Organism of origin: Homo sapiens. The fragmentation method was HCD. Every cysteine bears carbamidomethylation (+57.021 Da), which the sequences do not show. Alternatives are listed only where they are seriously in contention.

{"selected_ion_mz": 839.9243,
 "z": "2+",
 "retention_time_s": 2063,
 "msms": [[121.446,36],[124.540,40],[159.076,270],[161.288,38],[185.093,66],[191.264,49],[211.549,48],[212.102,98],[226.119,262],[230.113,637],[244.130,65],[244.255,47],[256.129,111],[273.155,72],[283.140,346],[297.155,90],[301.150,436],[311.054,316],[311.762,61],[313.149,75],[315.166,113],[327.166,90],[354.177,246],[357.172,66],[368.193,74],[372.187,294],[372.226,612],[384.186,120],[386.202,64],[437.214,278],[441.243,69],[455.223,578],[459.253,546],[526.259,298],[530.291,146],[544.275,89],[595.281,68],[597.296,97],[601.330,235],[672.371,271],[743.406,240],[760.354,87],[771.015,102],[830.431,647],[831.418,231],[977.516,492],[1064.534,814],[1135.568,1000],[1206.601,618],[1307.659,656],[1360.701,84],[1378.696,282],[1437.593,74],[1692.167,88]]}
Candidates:
1. SAAAATAASFSAAAASPQK | secure
Chemical formula: C71H115N21O26 | Mass error: +1.1 ppm | Intensity explained: 87% | Cleavages seen: 15 of 18 | Protein: Akirin-2 (AKIRIN2, Q53H80) | Location: 42-60 | Protein's organism: Homo sapiens | Precursor neutral mass: 1677.834 Da | Order not shown by the fragments: S1-A2, P17-K19
Fragment assignments:
| m/z | ion |
|---|---|
| 1135.57 | y12 |
| 1064.53 | y11 |
| 1307.66 | y14 |
| 830.43 | y9 |
| 230.11 | b3 |
| 1206.60 | y13 |
| 372.23 | y3 |
| 455.22 | b6-H2O |
| 459.25 | y4 |
| 977.52 | y10 |
| 301.15 | b4 |
| 283.14 | b4-H2O |
| 526.26 | b7-H2O |
| 372.19 | b5 |
| 1378.70 | y15 |
| 672.37 | y7 |
| 159.08 | b2 |
| 226.12 | internal-PQ |
| 354.18 | b5-H2O |
| 743.41 | y8 |
| 601.33 | y6 |
| 831.42 | precursor-NH3^2 |
| 530.29 | y5 |
| 384.19 | internal-ASPQ |
| 315.17 | internal-AAAT |
| 256.13 | internal-ASP |
| 212.10 | b3-H2O |
| 597.30 | b8-H2O |
| 327.17 | internal-AASP |
| 544.28 | b7 |
| 1360.70 | y15-H2O |
| 313.15 | internal-SPQ |
| 273.16 | a4 |
| 441.24 | y4-H2O |
| 185.09 | internal-SP |
| 244.13 | internal-AAT |